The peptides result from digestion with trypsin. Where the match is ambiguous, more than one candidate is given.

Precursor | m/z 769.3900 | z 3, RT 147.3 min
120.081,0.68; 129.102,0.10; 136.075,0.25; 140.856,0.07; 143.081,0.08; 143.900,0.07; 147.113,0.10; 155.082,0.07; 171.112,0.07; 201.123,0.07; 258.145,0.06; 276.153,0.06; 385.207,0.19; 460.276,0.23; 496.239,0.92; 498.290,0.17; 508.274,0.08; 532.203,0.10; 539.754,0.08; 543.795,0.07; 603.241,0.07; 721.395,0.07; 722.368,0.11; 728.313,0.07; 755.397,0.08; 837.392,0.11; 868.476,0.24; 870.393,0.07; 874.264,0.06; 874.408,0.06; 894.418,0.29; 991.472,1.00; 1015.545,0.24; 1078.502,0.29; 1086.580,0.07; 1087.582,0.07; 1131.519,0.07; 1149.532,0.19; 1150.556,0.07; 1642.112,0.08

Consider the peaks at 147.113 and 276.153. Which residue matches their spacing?
The two peaks differ by 129.040; this matches glutamate (E), residue mass 129.043.

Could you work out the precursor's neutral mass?
It is 2305.148 Da, since (m/z − 1.00728) × 3 gives that value.

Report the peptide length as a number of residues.
It has 23 residues.

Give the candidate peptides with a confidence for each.
LGVDIIEAGFAAASPGDFDAIEK
Est. probability: 99%

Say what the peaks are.
imm. F 120.081
y1-H2O 129.102
int AA 143.081
y1 147.113
int PG 155.082
b2 171.112
y2-H2O 258.145
y2 276.153
b4 385.207
y4 460.276
y9(2+) 496.239
b5 498.290
int PGDFD 532.203
y10(2+) 539.754
int PGDFDA 603.241
y6 722.368
y7 837.392
b9 868.476
y8 894.418
y9 991.472
b10 1015.545
y10 1078.502
b11 1086.580
b11+i 1087.582
y11-H2O 1131.519
y11 1149.532

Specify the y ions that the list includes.
y1, y2, y4, y6, y7, y8, y9, y10 and y11.

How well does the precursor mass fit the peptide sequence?
Theory gives m/z 769.3899; the error is then +0.2 ppm.

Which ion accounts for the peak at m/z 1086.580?
The peak at m/z 1086.580 is the ion b11, which here means the first 11 residues (LGVDIIEAGFA), charge 1+.

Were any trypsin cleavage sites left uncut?
Count: 0.